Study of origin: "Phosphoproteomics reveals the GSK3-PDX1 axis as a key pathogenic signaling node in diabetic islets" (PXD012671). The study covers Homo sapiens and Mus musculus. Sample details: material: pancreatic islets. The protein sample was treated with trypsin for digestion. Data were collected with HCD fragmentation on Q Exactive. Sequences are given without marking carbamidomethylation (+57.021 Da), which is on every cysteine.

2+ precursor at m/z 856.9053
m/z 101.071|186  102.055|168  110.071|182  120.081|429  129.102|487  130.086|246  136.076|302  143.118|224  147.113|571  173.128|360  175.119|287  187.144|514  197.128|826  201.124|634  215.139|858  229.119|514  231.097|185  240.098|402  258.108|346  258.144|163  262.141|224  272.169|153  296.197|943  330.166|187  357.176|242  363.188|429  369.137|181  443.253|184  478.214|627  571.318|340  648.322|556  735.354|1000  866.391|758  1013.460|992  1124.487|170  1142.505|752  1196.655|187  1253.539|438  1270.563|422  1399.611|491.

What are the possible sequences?
LTVEQEFMSGIDTDK [99%]

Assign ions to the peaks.
147.113 (y_1); 262.141 (y_2); 363.188 (y_3); 478.214 (y_4); 648.322 (y_6); 735.354 (y_7); 866.391 (y_8); 1013.460 (y_9); 1142.505 (y_10); 1270.563 (y_11); 1399.611 (y_12); 215.139 (b_2); 443.253 (b_4); 571.318 (b_5); 129.102 (y_1-H2O); 130.086 (y_1-NH3); 1124.487 (y_10-H2O); 1253.539 (y_11-NH3); 197.128 (b_2-H2O); 296.197 (b_3-H2O); 187.144 (a_2); 173.128 (TV-CO internal); 201.124 (TV internal); 229.119 (VE internal); 240.098 (EQ-H2O internal); 258.108 (EQ internal); 258.144 (SGI internal); 330.166 (TVE internal); 357.176 (VEQ internal); 101.071 (imm Q); 102.055 (imm E); 120.081 (imm F)

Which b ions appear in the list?
b2, b4 and b5.

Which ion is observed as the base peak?
m/z 735.354 is assigned as y_7, that is, the last 7 residues (SGIDTDK), charge 1+.

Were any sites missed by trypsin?
None present.

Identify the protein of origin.
Vacuolar protein sorting-associated protein 33A (VPS33A, Q96AX1, Homo sapiens), residues 374 to 388; number of other genes with the same peptide: 1.